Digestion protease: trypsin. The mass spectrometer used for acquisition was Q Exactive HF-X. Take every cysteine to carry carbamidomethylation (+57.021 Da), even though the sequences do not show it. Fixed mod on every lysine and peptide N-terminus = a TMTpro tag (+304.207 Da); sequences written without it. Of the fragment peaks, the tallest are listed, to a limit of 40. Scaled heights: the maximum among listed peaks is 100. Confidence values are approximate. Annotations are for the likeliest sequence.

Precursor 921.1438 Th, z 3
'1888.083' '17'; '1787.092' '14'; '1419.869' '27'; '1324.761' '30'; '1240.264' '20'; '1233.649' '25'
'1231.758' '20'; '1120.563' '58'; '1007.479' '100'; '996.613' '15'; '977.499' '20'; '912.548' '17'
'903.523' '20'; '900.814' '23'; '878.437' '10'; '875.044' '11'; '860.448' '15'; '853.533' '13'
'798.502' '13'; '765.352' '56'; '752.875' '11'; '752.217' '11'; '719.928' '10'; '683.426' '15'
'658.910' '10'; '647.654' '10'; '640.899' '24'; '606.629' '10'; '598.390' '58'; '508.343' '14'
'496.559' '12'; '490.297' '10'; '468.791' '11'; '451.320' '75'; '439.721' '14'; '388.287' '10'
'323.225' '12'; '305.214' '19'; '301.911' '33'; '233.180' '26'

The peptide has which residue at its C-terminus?
K = lysine.

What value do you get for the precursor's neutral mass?
Subtract 1.00728 from the m/z and multiply the result by 3: 2760.410 Da.

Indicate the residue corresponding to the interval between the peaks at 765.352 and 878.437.
For a gap of 113.085, the match is leucine or isoleucine (L/I), with residue mass 113.084.

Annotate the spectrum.
* 451.32 = y1 +K
* 598.39 = y2 +F
* 798.50 = y4 +SL
* 912.55 = y5 +N
* 490.30 = b2 +GQ
* 765.35 = b4 +CD
* 878.44 = b5 +L
* 1007.48 = b6 +E
* 1120.56 = b7 +L
* 1233.65 = b8 +I
* 305.21 = cleaved tag

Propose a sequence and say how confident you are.
  GQCDLELINVCNENSLFK (secure, 99%)

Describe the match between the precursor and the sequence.
Using the theoretical m/z of 921.1430, one obtains an error of +0.9 ppm.